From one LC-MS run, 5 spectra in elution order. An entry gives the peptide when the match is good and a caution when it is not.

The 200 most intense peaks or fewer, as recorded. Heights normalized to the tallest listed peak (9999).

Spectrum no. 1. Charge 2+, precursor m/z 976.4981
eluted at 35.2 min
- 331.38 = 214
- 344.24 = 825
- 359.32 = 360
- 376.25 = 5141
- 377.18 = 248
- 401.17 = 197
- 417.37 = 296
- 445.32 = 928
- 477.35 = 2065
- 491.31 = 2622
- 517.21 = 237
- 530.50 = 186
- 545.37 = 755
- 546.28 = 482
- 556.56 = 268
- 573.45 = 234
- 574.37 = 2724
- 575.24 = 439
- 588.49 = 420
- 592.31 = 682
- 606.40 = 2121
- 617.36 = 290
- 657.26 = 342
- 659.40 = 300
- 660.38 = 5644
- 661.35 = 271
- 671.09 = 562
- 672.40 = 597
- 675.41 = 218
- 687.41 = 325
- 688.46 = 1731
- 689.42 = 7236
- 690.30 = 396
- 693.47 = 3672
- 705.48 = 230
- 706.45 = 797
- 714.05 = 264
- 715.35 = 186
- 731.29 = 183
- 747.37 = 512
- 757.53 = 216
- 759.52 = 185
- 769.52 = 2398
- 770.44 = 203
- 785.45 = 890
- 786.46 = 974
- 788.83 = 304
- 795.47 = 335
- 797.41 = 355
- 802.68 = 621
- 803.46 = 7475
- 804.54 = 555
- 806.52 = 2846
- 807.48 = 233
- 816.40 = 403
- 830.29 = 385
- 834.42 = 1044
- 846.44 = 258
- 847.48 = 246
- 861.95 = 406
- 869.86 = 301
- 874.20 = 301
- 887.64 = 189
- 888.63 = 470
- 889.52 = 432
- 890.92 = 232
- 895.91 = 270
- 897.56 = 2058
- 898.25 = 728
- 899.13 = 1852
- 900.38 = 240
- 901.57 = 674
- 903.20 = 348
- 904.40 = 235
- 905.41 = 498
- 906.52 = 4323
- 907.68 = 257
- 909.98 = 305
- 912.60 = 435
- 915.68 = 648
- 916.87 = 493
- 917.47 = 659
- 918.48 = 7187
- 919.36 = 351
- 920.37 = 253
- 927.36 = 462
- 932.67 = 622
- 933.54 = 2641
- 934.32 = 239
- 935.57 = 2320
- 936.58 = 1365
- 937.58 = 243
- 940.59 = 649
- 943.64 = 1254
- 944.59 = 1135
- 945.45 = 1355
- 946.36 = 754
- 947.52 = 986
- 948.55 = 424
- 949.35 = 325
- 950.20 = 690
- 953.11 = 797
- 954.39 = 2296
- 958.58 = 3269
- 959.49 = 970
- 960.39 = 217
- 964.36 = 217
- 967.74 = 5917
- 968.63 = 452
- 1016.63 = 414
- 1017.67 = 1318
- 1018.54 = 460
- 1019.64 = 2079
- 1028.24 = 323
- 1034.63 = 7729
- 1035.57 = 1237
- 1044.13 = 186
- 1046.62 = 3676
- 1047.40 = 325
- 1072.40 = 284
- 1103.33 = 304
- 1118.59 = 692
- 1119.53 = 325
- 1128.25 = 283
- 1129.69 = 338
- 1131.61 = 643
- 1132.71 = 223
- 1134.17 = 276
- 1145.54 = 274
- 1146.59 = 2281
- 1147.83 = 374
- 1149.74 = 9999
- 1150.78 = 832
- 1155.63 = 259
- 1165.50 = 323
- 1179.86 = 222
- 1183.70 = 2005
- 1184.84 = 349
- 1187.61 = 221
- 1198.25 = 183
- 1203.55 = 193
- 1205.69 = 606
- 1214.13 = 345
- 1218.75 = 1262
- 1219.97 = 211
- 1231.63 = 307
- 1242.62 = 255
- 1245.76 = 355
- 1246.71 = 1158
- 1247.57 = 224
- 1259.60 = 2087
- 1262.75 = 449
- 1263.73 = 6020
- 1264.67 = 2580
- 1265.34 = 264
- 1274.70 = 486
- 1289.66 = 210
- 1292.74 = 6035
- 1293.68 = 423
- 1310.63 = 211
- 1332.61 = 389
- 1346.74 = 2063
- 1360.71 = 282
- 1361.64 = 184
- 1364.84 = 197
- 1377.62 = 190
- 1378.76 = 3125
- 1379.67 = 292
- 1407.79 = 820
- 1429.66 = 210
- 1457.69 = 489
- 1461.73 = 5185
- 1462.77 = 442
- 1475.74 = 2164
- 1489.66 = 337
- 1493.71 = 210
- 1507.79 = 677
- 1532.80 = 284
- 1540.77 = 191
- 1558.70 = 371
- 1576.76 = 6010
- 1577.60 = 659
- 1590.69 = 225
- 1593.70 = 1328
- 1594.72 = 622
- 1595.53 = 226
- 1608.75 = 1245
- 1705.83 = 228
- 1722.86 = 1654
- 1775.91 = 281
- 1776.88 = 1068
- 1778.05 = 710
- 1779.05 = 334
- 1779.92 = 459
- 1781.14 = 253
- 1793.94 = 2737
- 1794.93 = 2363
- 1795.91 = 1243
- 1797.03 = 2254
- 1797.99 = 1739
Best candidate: [TMT6plex]-NTENN[Deamidated]DVEISETK[TMT6plex]
Probability correct: 65%
Lower-ranked matches: [TMT6plex]-NTEN[Deamidated]NDVEISETK[TMT6plex] (confidence 35%)
Same sequence; the site is what is uncertain.
Measured neutral mass: 1950.982 Da
Annotation (best match): 344.24 [b1]; 359.32 [y1-NH3]; 376.25 [y1]; 377.18 [y1 iso1]; 417.37 [a2]; 445.32 [b2]; 477.35 [y2]; 574.37 [b3]; 575.24 [b3 iso1]; 606.40 [y3]; 660.38 [a4]; 675.41 [y4-H2O]; 688.46 [b4]; 693.47 [y4]; 785.45 [b5-H2O]; 786.46 [b5-NH3]; 803.46 [b5]; 804.54 [b5 iso1]; 806.52 [y5]; 807.48 [y5 iso1]; 918.48 [b6]; 919.36 [b6 iso1]; 935.57 [y6]; 936.58 [y6 iso1]; 967.74 [parent-H2O 2+]; 1016.63 [y7-H2O]; 1017.67 [y7-NH3 or b7]; 1034.63 [y7]; 1035.57 [y7 iso1]; 1146.59 [b8]; 1149.74 [y8]; 1150.78 [y8 iso1]; 1242.62 [b9-NH3]; 1246.71 [y9-H2O]; 1247.57 [y9-H2O iso1]; 1259.60 [b9]; 1264.67 [y9]; 1346.74 [b10]; 1360.71 [y10-H2O]; 1378.76 [y10]; 1379.67 [y10 iso1]; 1457.69 [b11-H2O]; 1475.74 [b11]; 1507.79 [y11]; 1576.76 [b12]; 1577.60 [b12 iso1]; 1608.75 [y12]

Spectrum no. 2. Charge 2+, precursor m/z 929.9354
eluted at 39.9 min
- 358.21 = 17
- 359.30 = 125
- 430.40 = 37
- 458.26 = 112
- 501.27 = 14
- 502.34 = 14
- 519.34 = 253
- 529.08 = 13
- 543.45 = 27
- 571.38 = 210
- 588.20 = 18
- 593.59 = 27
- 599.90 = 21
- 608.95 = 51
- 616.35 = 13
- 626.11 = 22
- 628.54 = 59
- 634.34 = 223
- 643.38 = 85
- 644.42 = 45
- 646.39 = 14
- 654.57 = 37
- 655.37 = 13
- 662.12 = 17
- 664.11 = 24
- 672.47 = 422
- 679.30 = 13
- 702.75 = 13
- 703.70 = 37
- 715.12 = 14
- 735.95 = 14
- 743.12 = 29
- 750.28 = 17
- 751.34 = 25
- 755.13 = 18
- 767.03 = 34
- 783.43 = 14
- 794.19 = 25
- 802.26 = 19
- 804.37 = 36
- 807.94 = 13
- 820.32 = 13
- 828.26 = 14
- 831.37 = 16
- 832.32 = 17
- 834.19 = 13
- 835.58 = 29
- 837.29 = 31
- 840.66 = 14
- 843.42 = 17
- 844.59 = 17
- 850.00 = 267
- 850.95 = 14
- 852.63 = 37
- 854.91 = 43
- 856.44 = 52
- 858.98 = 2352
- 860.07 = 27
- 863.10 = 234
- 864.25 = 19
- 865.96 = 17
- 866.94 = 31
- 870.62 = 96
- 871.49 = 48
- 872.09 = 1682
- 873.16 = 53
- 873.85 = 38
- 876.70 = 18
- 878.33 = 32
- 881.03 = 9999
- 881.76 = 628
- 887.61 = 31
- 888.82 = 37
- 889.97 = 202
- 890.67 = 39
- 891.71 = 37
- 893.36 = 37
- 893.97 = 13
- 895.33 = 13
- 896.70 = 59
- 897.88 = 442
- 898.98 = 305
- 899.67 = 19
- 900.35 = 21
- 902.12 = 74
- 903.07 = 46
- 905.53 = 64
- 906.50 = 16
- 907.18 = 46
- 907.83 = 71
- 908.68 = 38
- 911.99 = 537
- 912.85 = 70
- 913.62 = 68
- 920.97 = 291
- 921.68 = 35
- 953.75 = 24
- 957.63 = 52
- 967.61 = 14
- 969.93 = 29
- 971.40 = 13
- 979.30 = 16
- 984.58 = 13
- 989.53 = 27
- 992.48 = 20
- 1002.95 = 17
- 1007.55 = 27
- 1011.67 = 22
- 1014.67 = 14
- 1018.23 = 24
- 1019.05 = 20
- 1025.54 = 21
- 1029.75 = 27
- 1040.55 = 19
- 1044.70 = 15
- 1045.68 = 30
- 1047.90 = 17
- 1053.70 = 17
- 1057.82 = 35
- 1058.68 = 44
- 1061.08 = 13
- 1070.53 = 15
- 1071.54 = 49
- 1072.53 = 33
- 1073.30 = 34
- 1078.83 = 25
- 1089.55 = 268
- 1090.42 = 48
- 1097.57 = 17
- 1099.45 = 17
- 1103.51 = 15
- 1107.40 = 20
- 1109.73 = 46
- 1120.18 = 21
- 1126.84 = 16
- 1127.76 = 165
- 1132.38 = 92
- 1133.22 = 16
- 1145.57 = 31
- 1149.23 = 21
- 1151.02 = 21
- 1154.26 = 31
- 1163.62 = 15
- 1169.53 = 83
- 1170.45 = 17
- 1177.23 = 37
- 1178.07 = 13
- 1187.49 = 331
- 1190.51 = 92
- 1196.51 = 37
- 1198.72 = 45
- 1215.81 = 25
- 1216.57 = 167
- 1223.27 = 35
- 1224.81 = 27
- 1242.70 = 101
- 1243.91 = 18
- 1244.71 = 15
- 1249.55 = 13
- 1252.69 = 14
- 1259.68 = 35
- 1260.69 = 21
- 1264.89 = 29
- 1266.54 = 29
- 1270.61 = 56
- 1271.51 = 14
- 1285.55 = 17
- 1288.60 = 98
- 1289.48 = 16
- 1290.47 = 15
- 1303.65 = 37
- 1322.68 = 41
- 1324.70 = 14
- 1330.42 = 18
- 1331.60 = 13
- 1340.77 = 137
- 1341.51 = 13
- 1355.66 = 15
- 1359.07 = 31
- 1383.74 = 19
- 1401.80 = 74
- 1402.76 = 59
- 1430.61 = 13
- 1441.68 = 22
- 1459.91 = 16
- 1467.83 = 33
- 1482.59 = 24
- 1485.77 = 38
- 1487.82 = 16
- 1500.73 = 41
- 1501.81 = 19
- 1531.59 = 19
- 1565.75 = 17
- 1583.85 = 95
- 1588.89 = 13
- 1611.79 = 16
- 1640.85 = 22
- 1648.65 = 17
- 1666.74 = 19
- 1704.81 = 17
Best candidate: [TMT6plex]-EVLTPTS[Phospho]TSDNETR
Probability correct: 45%
Lower-ranked matches: [TMT6plex]-EVLTPTSTS[Phospho]DNETR (confidence 25%); [TMT6plex]-EVLTPT[Phospho]STSDNETR (confidence 10%); [TMT6plex]-EVLTPTST[Phospho]SDNETR (confidence 5%)
Same sequence; the site is what is uncertain.
Measured neutral mass: 1857.856 Da
Annotation (best match): 519.34 [y4]; 571.38 [b3]; 634.34 [y5]; 672.47 [b4]; 881.03 [parent-H3PO4 2+]; 920.97 [parent-H2O 2+]; 1089.55 [y10-H3PO4]; 1090.42 [y10-H3PO4 iso1]; 1187.49 [y10]

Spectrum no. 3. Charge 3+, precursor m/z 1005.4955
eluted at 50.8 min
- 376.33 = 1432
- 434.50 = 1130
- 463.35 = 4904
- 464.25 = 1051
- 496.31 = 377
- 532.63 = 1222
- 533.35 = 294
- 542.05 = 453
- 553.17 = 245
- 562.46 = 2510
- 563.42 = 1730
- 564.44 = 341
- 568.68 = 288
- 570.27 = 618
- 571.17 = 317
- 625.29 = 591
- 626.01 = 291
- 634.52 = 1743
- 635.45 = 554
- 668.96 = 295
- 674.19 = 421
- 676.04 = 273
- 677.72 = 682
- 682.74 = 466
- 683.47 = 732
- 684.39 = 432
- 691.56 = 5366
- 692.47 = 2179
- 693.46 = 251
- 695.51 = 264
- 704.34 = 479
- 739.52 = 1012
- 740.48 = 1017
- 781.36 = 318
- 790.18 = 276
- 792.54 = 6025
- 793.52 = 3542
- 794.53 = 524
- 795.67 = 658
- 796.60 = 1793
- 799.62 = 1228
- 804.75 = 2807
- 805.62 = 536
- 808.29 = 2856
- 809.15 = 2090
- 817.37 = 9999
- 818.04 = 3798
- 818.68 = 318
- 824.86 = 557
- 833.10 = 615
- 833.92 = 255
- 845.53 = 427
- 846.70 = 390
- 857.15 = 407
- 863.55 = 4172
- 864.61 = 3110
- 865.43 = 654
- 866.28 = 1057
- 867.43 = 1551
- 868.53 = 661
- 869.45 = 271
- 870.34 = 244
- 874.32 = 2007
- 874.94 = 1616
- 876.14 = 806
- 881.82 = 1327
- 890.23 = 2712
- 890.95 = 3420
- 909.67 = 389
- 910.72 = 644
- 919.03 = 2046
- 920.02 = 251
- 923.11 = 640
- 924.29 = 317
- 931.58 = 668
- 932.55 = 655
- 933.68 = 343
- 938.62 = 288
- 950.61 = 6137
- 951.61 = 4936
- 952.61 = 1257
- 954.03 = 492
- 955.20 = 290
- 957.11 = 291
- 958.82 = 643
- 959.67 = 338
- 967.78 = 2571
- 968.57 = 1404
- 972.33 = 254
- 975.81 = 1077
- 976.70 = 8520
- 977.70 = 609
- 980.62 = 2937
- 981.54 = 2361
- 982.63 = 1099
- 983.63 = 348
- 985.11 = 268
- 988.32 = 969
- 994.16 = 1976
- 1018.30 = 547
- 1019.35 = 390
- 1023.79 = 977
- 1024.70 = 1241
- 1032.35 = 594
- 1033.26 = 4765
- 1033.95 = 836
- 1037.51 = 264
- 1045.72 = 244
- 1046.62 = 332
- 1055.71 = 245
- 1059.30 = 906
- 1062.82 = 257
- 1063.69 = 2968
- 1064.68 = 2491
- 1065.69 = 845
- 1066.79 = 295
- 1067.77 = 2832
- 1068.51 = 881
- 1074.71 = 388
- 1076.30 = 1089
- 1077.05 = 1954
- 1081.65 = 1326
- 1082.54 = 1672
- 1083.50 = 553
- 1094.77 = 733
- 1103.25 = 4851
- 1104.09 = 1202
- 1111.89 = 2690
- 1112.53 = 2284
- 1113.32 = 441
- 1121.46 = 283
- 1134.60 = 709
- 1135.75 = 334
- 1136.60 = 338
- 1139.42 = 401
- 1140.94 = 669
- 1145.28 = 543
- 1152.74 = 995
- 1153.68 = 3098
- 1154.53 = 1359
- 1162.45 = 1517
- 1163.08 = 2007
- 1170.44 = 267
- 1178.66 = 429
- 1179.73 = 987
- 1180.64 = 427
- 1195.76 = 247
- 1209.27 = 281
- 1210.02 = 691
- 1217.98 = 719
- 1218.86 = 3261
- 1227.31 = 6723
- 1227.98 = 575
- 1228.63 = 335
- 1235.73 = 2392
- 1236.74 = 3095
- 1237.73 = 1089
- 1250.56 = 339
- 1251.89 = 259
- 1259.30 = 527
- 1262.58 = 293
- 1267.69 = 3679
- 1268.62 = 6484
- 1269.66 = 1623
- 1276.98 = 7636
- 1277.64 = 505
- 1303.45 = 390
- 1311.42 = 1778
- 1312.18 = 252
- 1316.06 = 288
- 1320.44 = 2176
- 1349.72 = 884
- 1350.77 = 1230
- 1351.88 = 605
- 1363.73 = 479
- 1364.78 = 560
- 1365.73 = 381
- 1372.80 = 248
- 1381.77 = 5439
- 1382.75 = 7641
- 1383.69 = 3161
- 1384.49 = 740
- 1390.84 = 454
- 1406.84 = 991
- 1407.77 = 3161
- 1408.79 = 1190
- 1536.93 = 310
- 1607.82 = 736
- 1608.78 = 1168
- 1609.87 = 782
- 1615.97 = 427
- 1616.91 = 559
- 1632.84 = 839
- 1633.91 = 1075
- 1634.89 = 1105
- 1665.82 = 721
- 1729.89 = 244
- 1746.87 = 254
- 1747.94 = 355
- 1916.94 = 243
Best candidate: [TMT6plex]-HEENQLTADNPEGN[Deamidated]GDLSATEVSK[TMT6plex]
Probability correct: 65%
Lower-ranked matches: [TMT6plex]-HEENQLTADN[Deamidated]PEGNGDLSATEVSK[TMT6plex] (confidence 25%)
Same sequence; the site is what is uncertain.
Measured neutral mass: 3013.465 Da
Annotation (best match): 376.33 [y1]; 434.50 [b5 2+]; 463.35 [y2]; 464.25 [y2 iso1]; 496.31 [b2]; 562.46 [y3]; 625.29 [b3]; 634.52 [b9 2+]; 691.56 [y4]; 692.47 [y4 iso1]; 739.52 [b4]; 792.54 [y5]; 793.52 [y5 iso1]; 804.75 [b12 2+]; 817.37 [y14 2+]; 845.53 [y6-H2O]; 863.55 [y6]; 867.43 [b5]; 868.53 [b5 iso1]; 919.03 [b15 2+]; 950.61 [y7]; 967.78 [y17 2+ or b16-H2O 2+]; 976.70 [b16 2+]; 980.62 [b6]; 1033.26 [b17 2+]; 1045.72 [y8-H2O]; 1046.62 [y8-NH3]; 1063.69 [y8]; 1064.68 [y8 iso1]; 1067.77 [b18-H2O 2+]; 1074.71 [y19 2+]; 1081.65 [b7]; 1103.25 [b19-H2O 2+]; 1134.60 [b8-H2O]; 1135.75 [b8-H2O iso1]; 1152.74 [b8]; 1153.68 [b20-H2O 2+]; 1162.45 [b20 2+]; 1178.66 [y9]; 1195.76 [y21 2+]; 1227.31 [b21 2+]; 1235.73 [y10]; 1267.69 [b9]; 1276.98 [b22 2+]; 1320.44 [b23 2+]; 1350.77 [y11]; 1351.88 [y11 iso1]; 1363.73 [b10-H2O]; 1381.77 [b10]; 1407.77 [y12]; 1408.79 [y12 iso1]; 1607.82 [b12]; 1633.91 [y14]; 1634.89 [y14 iso1]; 1747.94 [y15]

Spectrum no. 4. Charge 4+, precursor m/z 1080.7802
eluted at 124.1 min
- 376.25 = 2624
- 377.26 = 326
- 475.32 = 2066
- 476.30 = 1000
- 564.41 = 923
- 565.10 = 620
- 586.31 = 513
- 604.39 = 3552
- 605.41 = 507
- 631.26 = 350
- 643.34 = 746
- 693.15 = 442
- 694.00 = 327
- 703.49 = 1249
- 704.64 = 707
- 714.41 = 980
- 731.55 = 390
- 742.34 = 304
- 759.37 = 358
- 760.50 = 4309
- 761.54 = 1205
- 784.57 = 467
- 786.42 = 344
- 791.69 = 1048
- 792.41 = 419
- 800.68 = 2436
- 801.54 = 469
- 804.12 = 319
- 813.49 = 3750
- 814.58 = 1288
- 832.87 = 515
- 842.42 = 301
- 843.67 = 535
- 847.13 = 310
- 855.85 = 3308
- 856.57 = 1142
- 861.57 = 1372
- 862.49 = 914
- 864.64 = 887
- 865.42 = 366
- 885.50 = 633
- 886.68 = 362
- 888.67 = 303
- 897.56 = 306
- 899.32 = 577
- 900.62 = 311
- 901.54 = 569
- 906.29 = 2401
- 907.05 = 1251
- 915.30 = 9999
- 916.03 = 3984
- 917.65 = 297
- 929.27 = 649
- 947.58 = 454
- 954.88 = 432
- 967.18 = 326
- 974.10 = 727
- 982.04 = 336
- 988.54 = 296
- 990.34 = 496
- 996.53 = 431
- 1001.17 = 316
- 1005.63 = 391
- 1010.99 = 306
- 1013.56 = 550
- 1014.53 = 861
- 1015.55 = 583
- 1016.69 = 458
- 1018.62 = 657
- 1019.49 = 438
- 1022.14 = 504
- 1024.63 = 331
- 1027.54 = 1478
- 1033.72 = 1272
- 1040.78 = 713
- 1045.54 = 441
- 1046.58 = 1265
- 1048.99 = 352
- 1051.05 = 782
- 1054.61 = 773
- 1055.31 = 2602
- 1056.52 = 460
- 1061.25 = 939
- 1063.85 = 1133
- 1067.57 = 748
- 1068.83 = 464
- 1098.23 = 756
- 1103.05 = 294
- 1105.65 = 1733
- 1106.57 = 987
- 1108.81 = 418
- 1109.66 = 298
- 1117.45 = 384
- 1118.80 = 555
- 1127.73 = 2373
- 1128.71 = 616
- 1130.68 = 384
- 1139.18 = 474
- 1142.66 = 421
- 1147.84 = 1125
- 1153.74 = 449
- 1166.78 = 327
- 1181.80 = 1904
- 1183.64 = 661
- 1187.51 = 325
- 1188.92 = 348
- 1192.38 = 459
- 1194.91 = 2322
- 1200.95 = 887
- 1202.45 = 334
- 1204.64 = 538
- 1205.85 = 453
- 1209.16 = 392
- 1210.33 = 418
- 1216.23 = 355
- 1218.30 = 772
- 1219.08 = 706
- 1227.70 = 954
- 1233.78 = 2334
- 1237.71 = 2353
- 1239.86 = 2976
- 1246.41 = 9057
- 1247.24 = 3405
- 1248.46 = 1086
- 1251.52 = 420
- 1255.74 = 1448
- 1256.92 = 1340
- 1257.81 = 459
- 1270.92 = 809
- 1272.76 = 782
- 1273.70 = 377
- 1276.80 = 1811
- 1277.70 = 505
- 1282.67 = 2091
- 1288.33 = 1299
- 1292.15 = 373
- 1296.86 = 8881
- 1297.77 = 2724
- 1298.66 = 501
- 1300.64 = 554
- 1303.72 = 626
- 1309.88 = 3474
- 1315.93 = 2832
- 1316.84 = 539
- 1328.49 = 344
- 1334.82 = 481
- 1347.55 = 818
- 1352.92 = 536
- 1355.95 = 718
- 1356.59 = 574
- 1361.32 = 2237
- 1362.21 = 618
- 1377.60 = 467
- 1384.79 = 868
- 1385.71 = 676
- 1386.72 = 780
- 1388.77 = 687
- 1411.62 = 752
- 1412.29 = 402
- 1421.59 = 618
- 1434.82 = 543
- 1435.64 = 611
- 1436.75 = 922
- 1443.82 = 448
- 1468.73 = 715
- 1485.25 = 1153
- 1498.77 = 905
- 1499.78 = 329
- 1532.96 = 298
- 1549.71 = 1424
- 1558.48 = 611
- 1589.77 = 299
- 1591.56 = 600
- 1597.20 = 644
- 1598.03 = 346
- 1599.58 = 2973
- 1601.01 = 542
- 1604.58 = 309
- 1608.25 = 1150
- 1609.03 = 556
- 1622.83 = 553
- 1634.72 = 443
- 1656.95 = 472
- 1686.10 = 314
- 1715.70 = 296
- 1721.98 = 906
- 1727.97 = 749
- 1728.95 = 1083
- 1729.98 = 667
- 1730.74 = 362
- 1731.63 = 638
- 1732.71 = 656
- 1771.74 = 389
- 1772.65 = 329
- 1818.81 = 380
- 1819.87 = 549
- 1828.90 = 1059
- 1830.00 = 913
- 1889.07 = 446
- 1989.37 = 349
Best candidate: [TMT6plex]-VQGEAVSNIQENTQTPTVQEESEEEEVDETGVEVK[TMT6plex] via the M+1 peak
Probability correct: 80%
Lower-ranked matches: [TMT6plex]-VQGEAVSNIQENTQTPTVQ[Deamidated]EESEEEEVDETGVEVK[TMT6plex] (confidence 5%)
Either deamidation, or the instrument picked a heavier isotope.
Measured neutral mass: 4319.092 Da (M+1 peak)
Annotation (best match): 376.25 [y1]; 377.26 [y1 iso1]; 475.32 [y2]; 564.41 [b9 2+]; 604.39 [y3]; 605.41 [y3 iso1]; 643.34 [b4]; 703.49 [y4]; 704.64 [y4 iso1]; 714.41 [b5]; 760.50 [y5]; 761.54 [y5 iso1]; 813.49 [b6]; 814.58 [b6 iso1]; 861.57 [y6]; 862.49 [y6 iso1]; 864.64 [b14 2+]; 996.53 [b8-H2O]; 1014.53 [b8]; 1015.55 [b8 iso1]; 1033.72 [y16 2+]; 1063.85 [b18 2+]; 1105.65 [y8]; 1106.57 [y8 iso1]; 1127.73 [b19 2+ or b9]; 1204.64 [y9]; 1227.70 [a10]; 1246.41 [y20 2+]; 1255.74 [b10]; 1296.86 [y21 2+]; 1384.79 [b11]; 1385.71 [b11 iso1]; 1498.77 [b12]; 1499.78 [b12 iso1]; 1608.25 [b27 2+]; 1727.97 [b14]; 1828.90 [b15]; 1830.00 [b15 iso1]

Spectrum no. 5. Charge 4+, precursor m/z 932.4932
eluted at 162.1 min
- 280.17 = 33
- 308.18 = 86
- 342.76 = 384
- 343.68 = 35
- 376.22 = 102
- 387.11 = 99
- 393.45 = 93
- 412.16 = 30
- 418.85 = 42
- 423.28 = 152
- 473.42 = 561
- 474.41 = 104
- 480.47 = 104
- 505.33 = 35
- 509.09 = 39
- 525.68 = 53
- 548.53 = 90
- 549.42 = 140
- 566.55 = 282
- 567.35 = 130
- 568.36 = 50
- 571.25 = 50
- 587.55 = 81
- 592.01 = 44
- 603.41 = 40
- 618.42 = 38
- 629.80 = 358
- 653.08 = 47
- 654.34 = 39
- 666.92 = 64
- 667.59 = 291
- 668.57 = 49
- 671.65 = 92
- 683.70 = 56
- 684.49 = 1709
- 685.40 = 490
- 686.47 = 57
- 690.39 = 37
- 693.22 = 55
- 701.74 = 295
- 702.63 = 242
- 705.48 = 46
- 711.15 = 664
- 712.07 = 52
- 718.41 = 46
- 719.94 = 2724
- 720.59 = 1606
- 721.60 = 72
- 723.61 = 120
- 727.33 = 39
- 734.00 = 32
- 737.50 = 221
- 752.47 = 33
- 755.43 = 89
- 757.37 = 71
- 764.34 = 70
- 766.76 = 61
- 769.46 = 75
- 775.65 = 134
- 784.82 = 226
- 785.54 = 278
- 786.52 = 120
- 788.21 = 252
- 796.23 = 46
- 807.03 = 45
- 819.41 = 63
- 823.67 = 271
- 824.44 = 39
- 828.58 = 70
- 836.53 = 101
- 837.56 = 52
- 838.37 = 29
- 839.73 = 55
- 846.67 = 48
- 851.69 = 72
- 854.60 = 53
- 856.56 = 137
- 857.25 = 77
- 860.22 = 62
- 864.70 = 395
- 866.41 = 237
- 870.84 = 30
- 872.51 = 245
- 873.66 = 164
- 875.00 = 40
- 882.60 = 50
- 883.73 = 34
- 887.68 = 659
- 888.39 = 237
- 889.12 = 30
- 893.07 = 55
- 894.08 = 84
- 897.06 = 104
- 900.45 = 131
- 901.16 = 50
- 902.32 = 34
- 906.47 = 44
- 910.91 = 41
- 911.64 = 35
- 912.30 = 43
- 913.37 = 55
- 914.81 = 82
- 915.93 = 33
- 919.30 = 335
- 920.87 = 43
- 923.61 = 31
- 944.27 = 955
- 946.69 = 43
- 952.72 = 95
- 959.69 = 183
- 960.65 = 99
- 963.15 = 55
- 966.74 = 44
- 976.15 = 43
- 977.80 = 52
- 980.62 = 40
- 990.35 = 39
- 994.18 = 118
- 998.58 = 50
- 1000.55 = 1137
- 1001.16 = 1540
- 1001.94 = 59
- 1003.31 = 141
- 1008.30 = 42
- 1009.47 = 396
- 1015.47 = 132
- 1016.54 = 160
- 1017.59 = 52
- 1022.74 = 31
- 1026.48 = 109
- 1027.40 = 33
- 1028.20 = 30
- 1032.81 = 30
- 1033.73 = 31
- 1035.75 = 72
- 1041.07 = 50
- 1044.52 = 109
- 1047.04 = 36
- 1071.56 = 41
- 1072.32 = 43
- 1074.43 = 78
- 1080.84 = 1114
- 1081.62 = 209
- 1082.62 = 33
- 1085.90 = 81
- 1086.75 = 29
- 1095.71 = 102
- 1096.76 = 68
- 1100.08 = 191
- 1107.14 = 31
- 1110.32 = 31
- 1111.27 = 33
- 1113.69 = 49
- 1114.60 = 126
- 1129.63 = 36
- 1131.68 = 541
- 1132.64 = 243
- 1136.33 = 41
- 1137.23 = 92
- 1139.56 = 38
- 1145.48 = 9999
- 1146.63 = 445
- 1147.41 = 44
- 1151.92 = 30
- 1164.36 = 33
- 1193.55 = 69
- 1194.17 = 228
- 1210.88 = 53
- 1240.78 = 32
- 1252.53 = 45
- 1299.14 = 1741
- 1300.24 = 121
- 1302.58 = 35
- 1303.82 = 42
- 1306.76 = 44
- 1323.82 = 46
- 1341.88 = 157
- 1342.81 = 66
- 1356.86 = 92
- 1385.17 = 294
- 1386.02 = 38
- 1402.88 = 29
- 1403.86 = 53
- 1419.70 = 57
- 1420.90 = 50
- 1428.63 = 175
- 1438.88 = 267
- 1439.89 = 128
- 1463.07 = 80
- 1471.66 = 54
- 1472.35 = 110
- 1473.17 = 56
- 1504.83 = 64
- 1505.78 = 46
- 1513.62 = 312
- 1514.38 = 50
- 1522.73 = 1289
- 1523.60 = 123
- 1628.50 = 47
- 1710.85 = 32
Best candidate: [TMT6plex]-FEK[TMT6plex]PENEIEAQLIC[Carbamidomethyl]EPPIN[Deamidated]GSSTPNPK[TMT6plex]
Probability correct: 95%
Bond coverage: 13 of 26; Measured neutral mass: 3725.944 Da
Annotation: 342.76 [y4 2+]; 473.42 [y2]; 474.41 [y2 iso1]; 566.55 [y9 2+]; 684.49 [y4]; 685.40 [y4 iso1]; 719.94 [y12 2+]; 784.82 [y13 2+]; 785.54 [y5]; 786.52 [y5 iso1]; 788.21 [b9 2+]; 823.67 [b10 2+]; 864.70 [y14 2+]; 872.51 [y6]; 873.66 [y6 iso1]; 887.68 [b11 2+]; 944.27 [b12 2+]; 1000.55 [b13 2+]; 1080.84 [b14 2+]; 1131.68 [y9]; 1132.64 [y9 iso1]; 1145.48 [b15 2+]; 1299.14 [b18 2+]; 1385.17 [b20 2+]; 1438.88 [y12]; 1439.89 [y12 iso1]; 1522.73 [b23 2+]

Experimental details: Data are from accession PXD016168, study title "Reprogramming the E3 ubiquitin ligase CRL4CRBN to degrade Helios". Material from Homo sapiens was analysed. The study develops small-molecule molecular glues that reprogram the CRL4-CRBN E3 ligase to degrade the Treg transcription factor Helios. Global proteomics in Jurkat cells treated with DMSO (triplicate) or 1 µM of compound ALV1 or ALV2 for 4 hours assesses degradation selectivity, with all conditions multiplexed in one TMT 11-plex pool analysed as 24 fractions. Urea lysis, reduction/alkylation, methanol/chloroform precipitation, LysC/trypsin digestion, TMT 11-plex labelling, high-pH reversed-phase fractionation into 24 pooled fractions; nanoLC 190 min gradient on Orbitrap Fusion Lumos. The peptides result from digestion with trypsin. The mass spectrometer used was Orbitrap Fusion Lumos, with CID as the fragmentation method. The fragment scans are low resolution (about ±0.5 m/z).